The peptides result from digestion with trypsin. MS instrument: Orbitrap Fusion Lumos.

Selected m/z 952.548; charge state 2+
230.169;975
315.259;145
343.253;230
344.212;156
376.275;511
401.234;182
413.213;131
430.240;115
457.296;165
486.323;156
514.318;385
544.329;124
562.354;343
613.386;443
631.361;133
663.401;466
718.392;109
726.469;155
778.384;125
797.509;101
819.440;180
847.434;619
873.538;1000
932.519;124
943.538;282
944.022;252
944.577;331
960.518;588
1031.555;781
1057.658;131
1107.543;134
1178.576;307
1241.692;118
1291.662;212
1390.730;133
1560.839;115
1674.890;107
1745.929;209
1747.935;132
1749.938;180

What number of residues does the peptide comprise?
It contains 13 residues.

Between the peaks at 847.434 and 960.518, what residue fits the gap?
A residue mass of 113.084, that of leucine or isoleucine (L/I), matches the observed gap of 113.084.

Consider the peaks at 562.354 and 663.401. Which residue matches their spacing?
gap=101.047; residue=threonine (T); residue mass=101.048

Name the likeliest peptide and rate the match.
(tmt)-LNSSSELAPITWK(tmt) (99%)

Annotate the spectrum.
tag ion	230.17
a1	315.26
b1	343.25
y1	376.28
b2	457.30
b3	544.33
y2	562.35
b4	631.36
y3	663.40
b5	718.39
a6	819.44
b6	847.43
y5	873.54
a7	932.52
precursor-H2O^2+	943.54
y6	944.58
b7	960.52
b8	1031.56
y7	1057.66
b10	1241.69

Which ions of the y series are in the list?
y1, y2, y3, y5, y6 and y7.